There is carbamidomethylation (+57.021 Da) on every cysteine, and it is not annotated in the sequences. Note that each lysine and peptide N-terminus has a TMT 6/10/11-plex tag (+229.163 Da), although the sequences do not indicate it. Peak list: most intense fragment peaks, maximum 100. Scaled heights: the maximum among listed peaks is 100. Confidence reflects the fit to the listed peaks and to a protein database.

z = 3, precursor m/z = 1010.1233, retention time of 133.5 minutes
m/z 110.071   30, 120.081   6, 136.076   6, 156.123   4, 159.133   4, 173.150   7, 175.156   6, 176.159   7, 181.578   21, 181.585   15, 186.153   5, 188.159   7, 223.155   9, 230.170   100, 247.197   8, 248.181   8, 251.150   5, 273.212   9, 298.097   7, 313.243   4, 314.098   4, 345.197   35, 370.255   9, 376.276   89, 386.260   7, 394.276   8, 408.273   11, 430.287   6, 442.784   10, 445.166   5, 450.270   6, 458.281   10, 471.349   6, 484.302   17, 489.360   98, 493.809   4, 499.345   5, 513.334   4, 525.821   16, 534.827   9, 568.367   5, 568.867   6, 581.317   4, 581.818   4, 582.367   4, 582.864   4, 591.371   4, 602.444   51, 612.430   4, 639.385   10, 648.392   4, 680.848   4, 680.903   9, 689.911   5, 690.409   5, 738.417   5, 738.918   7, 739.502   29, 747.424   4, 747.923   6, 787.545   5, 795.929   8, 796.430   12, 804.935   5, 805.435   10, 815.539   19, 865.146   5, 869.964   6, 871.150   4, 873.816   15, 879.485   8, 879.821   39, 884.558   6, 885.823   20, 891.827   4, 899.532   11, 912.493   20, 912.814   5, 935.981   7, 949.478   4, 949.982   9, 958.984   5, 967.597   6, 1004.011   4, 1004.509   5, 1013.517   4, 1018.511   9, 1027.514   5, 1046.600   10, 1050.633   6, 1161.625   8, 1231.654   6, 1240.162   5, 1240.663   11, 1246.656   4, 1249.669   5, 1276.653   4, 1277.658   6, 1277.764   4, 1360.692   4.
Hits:
* DLKS[Phospho]T[Phospho]T[Phospho]LNT[Phospho]DDFCHIIK [confident]
Modified residues: phosphorylation on S4, phosphorylation on T5, phosphorylation on T6 and phosphorylation on T9; Formula: C111[13C]12H205N26[15N]3O48P4S; Monoisotopic mass: 3027.3477 Da; Share of listed intensity explained: 53%; Taxon: Plasmodium falciparum; Residues the ladder does not order: S4-T9
Peak identities: immonium H at 110.071; immonium F at 120.081; int(HI-CO) at 223.155; tag ion at 230.170; int(HI) at 251.150; int(CH) at 298.097; b1 at 345.197; y4++ at 370.255; y1 at 376.276; b3++ at 408.273; a2 at 430.287; b4-H3PO4++ at 442.784; int(FCH) at 445.166; y5++ at 450.270; b2 at 458.281; y2-H2O at 471.349; y2 at 489.360; y7++ at 581.317; y7++ isotope at 581.818; y3 at 602.444; y4 at 739.502; a3 at 787.545; b3 at 815.539; b4-H3PO4 at 884.558; y5 at 899.532; y6 at 1046.600; y7 at 1161.625; y8 at 1276.653; y8 isotope at 1277.658

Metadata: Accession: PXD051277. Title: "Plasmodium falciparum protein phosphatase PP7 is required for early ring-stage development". The biological material was derived from Plasmodium falciparum 3D7. The protein sample was treated with trypsin for digestion. MS2 spectra: HCD, acquired on Orbitrap Eclipse.